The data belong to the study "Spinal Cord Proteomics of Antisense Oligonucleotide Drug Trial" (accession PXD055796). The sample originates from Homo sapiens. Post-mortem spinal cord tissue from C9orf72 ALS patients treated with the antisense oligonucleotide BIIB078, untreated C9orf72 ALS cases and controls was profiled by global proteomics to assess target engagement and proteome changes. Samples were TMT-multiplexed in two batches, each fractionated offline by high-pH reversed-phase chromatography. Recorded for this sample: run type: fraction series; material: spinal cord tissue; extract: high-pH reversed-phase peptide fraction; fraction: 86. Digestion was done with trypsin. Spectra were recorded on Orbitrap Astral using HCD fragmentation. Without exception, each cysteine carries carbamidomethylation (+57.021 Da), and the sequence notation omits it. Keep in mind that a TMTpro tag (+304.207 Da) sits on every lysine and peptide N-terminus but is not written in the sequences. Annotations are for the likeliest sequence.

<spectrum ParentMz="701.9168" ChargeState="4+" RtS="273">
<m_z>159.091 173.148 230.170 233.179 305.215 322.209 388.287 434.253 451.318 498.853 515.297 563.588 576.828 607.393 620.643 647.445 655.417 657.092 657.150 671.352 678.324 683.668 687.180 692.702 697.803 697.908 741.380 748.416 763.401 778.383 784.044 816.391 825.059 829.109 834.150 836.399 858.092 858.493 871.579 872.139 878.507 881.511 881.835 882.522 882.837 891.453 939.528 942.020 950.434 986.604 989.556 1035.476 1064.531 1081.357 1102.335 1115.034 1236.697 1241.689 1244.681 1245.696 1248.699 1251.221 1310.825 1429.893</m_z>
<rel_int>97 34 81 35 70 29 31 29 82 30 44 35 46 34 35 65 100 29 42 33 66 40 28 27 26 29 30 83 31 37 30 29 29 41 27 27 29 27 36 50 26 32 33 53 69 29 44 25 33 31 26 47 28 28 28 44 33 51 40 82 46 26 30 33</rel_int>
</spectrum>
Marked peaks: 305.22 = intact tag, 434.25 = b1+, 451.32 = y1+, 498.85 = y3++, 655.42 = y6++, 657.09 = y9+++, 678.32 = b3+, 748.42 = b8++, 836.40 = b5+, 871.58 = y7++, 950.43 = b6+
Shortlist:
1) EEDSANLKPSELKK (high, 99%)
Mods: only the fixed ones | Molecular formula: C99[13C]28H214N22[15N]8O38 | Calculated monoisotopic mass: 2803.6437 Da | Error: -2.0 ppm | Bonds covered: 8 of 13 | Protein match: CD2-associated protein (CD2AP, Q9Y5K6) | Taxon: Homo sapiens | Measured neutral mass: 2803.638 Da